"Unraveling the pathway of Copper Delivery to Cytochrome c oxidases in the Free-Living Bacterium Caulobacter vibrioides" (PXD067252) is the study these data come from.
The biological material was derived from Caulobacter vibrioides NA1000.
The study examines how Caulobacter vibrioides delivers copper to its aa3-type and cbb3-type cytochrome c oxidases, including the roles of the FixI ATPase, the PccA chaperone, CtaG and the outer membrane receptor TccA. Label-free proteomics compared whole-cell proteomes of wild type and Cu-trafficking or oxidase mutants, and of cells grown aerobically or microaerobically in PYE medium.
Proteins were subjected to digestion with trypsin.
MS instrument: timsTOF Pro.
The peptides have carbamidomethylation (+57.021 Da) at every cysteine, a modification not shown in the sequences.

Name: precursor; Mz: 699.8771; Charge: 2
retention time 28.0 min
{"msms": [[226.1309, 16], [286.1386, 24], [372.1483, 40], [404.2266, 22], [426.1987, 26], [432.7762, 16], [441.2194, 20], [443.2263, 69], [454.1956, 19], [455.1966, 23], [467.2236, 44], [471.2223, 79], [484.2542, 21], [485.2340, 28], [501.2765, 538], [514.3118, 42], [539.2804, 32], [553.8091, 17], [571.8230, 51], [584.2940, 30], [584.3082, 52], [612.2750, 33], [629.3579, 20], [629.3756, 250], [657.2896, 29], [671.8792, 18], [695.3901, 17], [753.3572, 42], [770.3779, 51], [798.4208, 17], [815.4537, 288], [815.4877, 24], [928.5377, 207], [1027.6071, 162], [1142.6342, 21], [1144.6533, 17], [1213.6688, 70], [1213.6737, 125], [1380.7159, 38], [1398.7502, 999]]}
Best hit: GQADVLWKPGATR
Reliability: 0.99
Alternatives: none
Elemental formula: C62H99N19O18; Error: -1.4 ppm; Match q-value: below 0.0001; Protein's organism: Caulobacter vibrioides; Observed mass: 1397.740 Da; Stretches of unproven order: G1-Q2, G10-R13
Fragment assignments:
ADV internal	286.1386
b4	372.1483
y4	404.2266
a5	443.2263
b5-NH3	454.1956
b5	471.2223
y5-NH3	484.2542
y5	501.2765
y9++	514.3118
y10++	571.8230
b6	584.3082
y6	629.3756
b7-NH3	753.3572
b7	770.3779
y7-NH3	798.4208
y7	815.4537
y8	928.5377
y9	1027.6071
y10	1142.6342
y11	1213.6688
p	1398.7502